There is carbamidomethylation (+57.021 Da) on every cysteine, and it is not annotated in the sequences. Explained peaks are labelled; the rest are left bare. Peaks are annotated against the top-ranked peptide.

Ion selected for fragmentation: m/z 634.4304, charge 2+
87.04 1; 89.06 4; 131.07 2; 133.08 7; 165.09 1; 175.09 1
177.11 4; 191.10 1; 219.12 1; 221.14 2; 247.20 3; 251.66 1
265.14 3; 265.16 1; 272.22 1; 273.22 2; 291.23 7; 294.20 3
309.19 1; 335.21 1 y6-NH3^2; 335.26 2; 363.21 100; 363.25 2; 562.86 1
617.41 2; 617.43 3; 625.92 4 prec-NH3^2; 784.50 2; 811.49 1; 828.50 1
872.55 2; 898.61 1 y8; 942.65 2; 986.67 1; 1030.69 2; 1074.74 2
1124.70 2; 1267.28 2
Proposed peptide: LAGKLVLLTALR - about even, 60%
Neutral mass: 1266.846 Da

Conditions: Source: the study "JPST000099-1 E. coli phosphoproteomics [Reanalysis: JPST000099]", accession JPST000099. This sample is of Escherichia coli origin. Proteins were digested with trypsin. Data acquired on TripleTOF 5600.